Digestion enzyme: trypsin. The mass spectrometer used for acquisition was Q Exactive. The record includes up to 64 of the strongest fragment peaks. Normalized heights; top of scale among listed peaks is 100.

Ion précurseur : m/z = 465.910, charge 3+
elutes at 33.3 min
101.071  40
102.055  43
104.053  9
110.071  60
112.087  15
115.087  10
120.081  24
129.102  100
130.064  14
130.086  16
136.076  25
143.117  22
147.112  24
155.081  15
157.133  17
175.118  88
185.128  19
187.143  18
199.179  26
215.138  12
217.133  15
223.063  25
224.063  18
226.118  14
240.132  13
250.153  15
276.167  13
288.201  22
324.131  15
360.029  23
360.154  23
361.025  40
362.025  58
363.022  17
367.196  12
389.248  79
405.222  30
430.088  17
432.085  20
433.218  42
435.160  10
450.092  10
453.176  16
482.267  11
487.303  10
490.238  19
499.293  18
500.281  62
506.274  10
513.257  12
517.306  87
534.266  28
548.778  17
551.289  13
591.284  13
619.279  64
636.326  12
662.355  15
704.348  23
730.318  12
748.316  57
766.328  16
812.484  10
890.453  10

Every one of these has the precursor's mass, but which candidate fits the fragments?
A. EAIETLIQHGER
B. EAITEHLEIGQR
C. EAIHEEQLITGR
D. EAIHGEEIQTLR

D

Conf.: 99%
Annotated peaks:
175.118: y1
517.306: y4
389.248: y3
619.279: b6-H2O
500.281: y4-NH3
110.071: imm H
748.316: b7-H2O
102.055: a1
433.218: b4-H2O
101.071: imm Q
288.201: y2
490.238: b5-H2O
185.128: int AI
187.143: int TL-CO
499.293: y4-H2O
157.133: int AI-CO
766.328: b7
324.131: int HGE
112.087: imm R-NH3
250.153: y4-H2O(2+)
226.118: b4(2+)
215.138: int TL